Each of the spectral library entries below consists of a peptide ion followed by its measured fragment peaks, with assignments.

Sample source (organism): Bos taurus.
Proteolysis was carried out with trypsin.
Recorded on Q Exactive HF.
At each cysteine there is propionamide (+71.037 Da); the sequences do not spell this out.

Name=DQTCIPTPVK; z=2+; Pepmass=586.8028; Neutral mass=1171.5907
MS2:
84.081 (36) (Imm-K-NH3)
86.097 (36) (Imm-L/I)
88.040 (19) (a1)
104.071 (7)
120.081 (13)
129.066 (8)
129.102 (48) (y1-H2O)
130.086 (17) (y1-NH3)
133.061 (51)
136.076 (18)
147.113 (41) (y1)
175.119 (11)
197.128 (9) (PV internal)
209.056 (7)
226.082 (14) (b2-H2O)
227.066 (29) (b2-NH3)
244.093 (74) (b2)
249.159 (18)
266.076 (7)
276.102 (7) (TC internal)
277.154 (28)
284.161 (8)
294.180 (9)
310.176 (56)
327.128 (9) (b3-H2O)
328.114 (7) (b3-NH3)
343.234 (64) (y3)
345.139 (12) (b3)
396.149 (15)
414.161 (7)
414.739 (10) (y7++)
444.282 (7) (y4)
459.259 (12)
490.301 (9)
523.327 (18) (y5-H2O)
541.334 (100) (y5)
569.286 (11)
654.416 (27) (y6)
828.463 (40) (y7)
929.510 (57) (y8)
Confidence in the match: 0.99

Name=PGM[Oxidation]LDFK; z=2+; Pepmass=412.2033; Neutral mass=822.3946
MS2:
70.061 (2)
70.065 (100) (Imm-P)
72.081 (15)
84.081 (16) (Imm-K-NH3)
86.096 (8) (Imm-L/I)
101.107 (4) (Imm-K)
102.055 (2)
120.081 (9) (Imm-F)
127.087 (5) (a2)
129.102 (34) (y1-H2O)
129.113 (2)
130.086 (12) (y1-NH3)
136.075 (3)
147.112 (30) (y1)
155.081 (12) (b2)
175.119 (3)
205.064 (4) (GM[Oxidation] internal)
231.146 (3)
238.118 (3) (b3-CH4SO)
261.126 (3) (M[Oxidation]L internal)
276.168 (6) (y2-H2O)
294.180 (71) (y2)
302.116 (15) (b3)
303.551 (2)
338.661 (4)
353.145 (3)
376.154 (2) (M[Oxidation]LD internal)
380.204 (16) (prec-CH4SO++)
387.204 (3) (a4)
409.205 (5) (y3)
415.200 (7) (b4)
417.141 (3)
433.173 (2) (GM[Oxidation]LD internal)
466.227 (20) (b5-CH4SO)
512.219 (2) (b5-H2O)
522.293 (3) (y4)
530.225 (20) (b5)
605.327 (3) (y5-CH4SO)
662.349 (13) (y6-CH4SO)
726.345 (9) (y6)
Confidence in the match: 0.99

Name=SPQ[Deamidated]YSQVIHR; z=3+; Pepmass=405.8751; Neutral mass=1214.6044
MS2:
84.045 (41) (Imm-Q-NH3)
86.097 (67) (Imm-L/I)
101.071 (23) (Imm-Q)
102.055 (13)
110.071 (21) (Imm-H)
120.081 (23)
129.102 (12)
136.076 (32) (Imm-Y)
156.592 (8) (y2++)
157.097 (54) (a2)
175.119 (52) (y1)
183.113 (8)
185.092 (26) (b2)
185.165 (12)
199.107 (16) (PQ[Deamidated]-CO internal)
213.134 (15) (y3++)
216.098 (13) (SQ internal)
227.102 (23) (PQ[Deamidated] internal)
247.107 (13)
265.118 (23)
312.177 (73) (y2)
314.135 (13) (b3)
318.185 (10) (y5-NH3++)
343.688 (13)
370.213 (14) (y6++)
371.188 (20)
376.865 (41) (y9+++)
390.165 (10) (PQ[Deamidated]Y internal)
425.261 (100) (y3)
451.745 (12) (y7++)
477.201 (11) (b4)
507.259 (15) (y8-H2O++)
524.329 (50) (y4)
564.791 (9) (y9++)
581.259 (8)
605.256 (10) (PQ[Deamidated]YSQ internal)
652.389 (11) (y5)
695.417 (10)
739.418 (32) (y6)
902.482 (8) (y7)
Confidence in the match: 0.99

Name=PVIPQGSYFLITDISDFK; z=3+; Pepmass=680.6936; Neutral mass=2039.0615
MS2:
159.091 (10)
169.133 (15) (a2)
175.119 (19)
197.128 (32) (b2)
199.180 (16)
209.139 (14)
237.136 (14)
283.141 (14) (PQG internal)
294.181 (46) (y2)
310.212 (14) (b3)
409.207 (12) (y3)
458.310 (10)
482.218 (15)
496.240 (31) (y4)
533.231 (13) (PQGSY internal)
571.393 (12)
595.302 (20)
609.324 (35) (y5)
642.429 (17)
651.867 (14)
661.378 (14)
663.323 (13)
707.884 (11)
716.387 (11)
724.348 (53) (y6)
779.489 (20)
793.375 (31)
797.922 (16)
811.375 (15)
824.428 (11) (b8-H2O)
825.398 (100) (y7)
842.439 (42) (b8)
848.442 (11)
897.457 (11)
905.465 (10)
938.482 (52) (y8)
989.507 (50) (b9)
1007.603 (12)
1051.563 (21) (y9)
1102.593 (22) (b10)
Confidence in the match: 0.99